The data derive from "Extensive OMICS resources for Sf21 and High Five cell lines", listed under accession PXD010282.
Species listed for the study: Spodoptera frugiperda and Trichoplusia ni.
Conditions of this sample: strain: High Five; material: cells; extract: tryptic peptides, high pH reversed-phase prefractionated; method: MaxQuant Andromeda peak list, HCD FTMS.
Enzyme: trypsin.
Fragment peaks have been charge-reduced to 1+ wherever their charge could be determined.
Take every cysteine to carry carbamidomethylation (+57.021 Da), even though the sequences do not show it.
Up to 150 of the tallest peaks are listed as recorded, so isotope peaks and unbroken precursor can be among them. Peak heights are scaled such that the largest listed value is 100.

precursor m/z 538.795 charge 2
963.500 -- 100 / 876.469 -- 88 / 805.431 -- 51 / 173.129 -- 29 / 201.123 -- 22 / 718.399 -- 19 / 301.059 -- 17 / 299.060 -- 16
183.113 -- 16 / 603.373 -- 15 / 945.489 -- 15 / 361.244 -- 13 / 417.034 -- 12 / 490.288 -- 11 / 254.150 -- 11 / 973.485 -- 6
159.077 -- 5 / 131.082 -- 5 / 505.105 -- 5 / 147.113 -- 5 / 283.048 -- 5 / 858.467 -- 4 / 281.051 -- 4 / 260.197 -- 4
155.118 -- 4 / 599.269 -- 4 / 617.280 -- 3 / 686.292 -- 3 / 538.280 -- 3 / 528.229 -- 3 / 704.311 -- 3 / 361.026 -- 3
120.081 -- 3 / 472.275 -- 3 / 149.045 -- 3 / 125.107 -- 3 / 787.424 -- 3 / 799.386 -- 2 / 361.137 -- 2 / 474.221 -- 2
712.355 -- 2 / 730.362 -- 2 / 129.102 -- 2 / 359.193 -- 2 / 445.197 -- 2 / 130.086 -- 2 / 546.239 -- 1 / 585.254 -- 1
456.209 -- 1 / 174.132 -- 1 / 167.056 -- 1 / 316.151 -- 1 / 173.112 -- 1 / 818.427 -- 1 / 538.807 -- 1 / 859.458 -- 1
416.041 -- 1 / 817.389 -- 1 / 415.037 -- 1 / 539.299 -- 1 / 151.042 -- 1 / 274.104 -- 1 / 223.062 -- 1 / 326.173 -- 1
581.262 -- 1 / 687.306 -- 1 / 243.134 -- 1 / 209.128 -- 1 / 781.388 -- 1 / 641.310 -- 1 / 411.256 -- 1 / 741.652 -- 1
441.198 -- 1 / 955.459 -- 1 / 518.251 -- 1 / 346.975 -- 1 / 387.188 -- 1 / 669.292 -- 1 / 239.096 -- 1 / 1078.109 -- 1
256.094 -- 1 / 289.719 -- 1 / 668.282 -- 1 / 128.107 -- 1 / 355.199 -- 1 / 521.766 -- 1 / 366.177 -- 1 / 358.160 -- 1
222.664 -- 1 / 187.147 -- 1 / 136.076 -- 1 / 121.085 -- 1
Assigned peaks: 147.11 y1 +K; 260.20 y2 +L; 361.24 y3 +T; 490.29 y4 +E; 603.37 y5 +I; 718.40 y6 +D; 805.43 y7 +S; 876.47 y8 +A; 963.50 y9 +S; 201.12 b2 +LS; 359.19 b4 +AS; 474.22 b5 +D; 817.39 b8 +IET; 129.10 y1-H2O; 130.09 y1-NH3; 472.28 y4-H2O; 787.42 y7-H2O; 945.49 y9-H2O; 183.11 b2-H2O; 254.15 b3-H2O; 456.21 b5-H2O; 799.39 b8-H2O; 173.13 a2; 131.08 SA-CO internal; 159.08 SA internal; 243.13 IE internal; 256.09 ASD-H2O internal; 274.10 ASD internal; 316.15 SDI internal; 358.16 DIE internal; 361.14 SASD internal; 387.19 ASDI internal; 445.20 SDIE internal; 174.13 a2+i
Proposed peptides:
1) LSASDIETLK (99%)
Modifications: none | Formula: C46H81N11O18 | Monoisotopic mass: 1075.5761 Da | Explained intensity: 76% | Bonds covered: 9 of 9 | From protein: tRNA (adenine(58)-N(1))-methyltransferase non-catalytic subunit TRM6 (LOC113492606, A0A7E5VCB6) | Protein positions: 101-110 | Species: Trichoplusia ni | Stretches of unproven order: none